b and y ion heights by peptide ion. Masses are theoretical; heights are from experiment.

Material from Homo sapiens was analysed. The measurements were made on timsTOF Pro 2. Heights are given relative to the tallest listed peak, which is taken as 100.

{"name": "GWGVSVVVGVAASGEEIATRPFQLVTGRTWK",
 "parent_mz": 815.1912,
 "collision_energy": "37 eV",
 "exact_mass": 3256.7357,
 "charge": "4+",
 "mass_to_charge": [1159.6162, 400.1979, 1045.0631, 1237.6611, 301.1295, 830.9677, 1124.0977, 1016.5524, 1088.5791, 1336.7296, 841.4567, 244.1080, 487.2299, 647.3624, 744.9254, 1209.1504, 847.4785, 795.4492, 887.5098, 666.8748, 1088.6211, 586.2984, 952.0311, 480.7849, 1332.7423, 940.5251, 424.2429, 960.5625, 748.4100, 333.1921, 1287.1953, 434.2398, 685.3668, 1011.5622, 784.4352, 1484.7380, 1226.6528, 1255.6737, 1169.6313, 1082.5994],
 "y": [100, 95, 73, 59, 59, 56, 55, 52, 46, 44, 41, 37, 35, 32, 30, 29, 29, 28, 28, 27, 26, 26, 26, 26, 26, 25, 25, 23, 22, 22, 22, 22, 22, 19, 15, 13, 12, 11, 7, 3],
 "annotation": ["y21++", "b4+", "y18++", "y23++", "b3+", "y14++", "y20++", "y17++", "y19++", "y25++", "b9+", "b2+", "b5+", "y5+", "y12++", "y22++", "y7+", "y13++", "y15++", "y11++", "y9+", "b6+", "y16++", "y8++", "y11+", "b10+", "y7++", "y8+", "y6+", "y2+", "y24++", "y3+", "b7+", "b11+", "b8+", "b16+", "b14+", "b25++", "b13+", "b12+"]}

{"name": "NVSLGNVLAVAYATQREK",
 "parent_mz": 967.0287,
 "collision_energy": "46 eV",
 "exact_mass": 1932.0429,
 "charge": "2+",
 "mass_to_charge": [684.3675, 1065.5687, 868.4887, 1249.6899, 732.3999, 301.1506, 661.3628, 471.2562, 214.1186, 1272.6947, 560.3151, 966.5003, 1348.7583, 797.4516, 895.4632, 1519.8228, 1136.6058, 585.2991, 1201.6576, 432.2565, 1038.5942, 1462.8013, 967.5571],
 "y": [100, 64, 62, 59, 47, 42, 41, 40, 36, 36, 35, 34, 34, 32, 31, 29, 26, 25, 24, 22, 19, 19, 12],
 "annotation": ["b7+", "y9+", "b9+", "y11+", "y6+", "b3+", "y5+", "b5+", "b2+", "b13+", "y4+", "y8+", "y12+", "b8+", "y7+", "y14+", "y10+", "b6+", "b12+", "y3+", "b11+", "y13+", "b10+"]}

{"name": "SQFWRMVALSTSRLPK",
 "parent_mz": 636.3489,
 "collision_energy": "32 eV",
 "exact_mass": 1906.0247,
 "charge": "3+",
 "mass_to_charge": [772.9401, 216.0979, 972.5837, 394.7349, 701.4304, 1206.6088, 679.9005, 705.3467, 832.4405, 788.4625, 1006.4927, 1119.5768, 513.3508, 901.5466, 600.3828, 846.4744, 935.4556, 836.3872, 603.8080],
 "y": [100, 88, 80, 65, 65, 61, 56, 54, 51, 46, 37, 36, 34, 34, 33, 32, 15, 15, 6],
 "annotation": ["y13++", "b2+", "y9+", "y7++", "y6+", "b10+", "y12++", "b5+", "b14++", "y7+", "b8+", "b9+", "y4+", "y8+", "y5+", "y14++", "b7+", "b6+", "b10++"]}